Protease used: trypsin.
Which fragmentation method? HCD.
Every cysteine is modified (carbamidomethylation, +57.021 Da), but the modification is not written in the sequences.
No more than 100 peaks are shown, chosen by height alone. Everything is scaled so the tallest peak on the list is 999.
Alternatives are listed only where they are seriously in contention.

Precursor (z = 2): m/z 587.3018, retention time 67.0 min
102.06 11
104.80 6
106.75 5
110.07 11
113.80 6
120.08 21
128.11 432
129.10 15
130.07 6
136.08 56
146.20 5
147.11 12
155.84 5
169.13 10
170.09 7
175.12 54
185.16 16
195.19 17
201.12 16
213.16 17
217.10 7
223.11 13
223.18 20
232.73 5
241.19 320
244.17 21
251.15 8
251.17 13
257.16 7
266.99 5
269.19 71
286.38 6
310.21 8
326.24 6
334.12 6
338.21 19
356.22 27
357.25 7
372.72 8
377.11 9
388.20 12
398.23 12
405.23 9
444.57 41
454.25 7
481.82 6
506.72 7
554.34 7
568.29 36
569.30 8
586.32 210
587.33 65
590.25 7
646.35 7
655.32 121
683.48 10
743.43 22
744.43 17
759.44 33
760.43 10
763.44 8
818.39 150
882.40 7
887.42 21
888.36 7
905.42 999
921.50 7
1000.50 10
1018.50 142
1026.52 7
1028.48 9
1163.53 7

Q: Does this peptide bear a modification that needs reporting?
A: Yes. Mods: acetylation on the N-terminus.

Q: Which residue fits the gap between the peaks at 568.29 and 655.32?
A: A residue mass of 87.03, that of serine (S), matches the observed gap of 87.03.

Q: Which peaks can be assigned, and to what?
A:
ion	m/z
a1	128.11
immonium Y	136.08
y1	175.12
internal IS	201.12
a2	241.19
b2-18	251.17
y2-17	257.16
b2	269.19
b3-18	338.21
b3	356.22
y3-17	388.20
y3	405.23
y4	568.29
y4 13C	569.30
y5	655.32
y6	818.39
b7-18	882.40
y7-18	887.42
y7	905.42
y8	1018.50

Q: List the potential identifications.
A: [+42.0106]-LISYSYMVR
Assignment confidence: 99%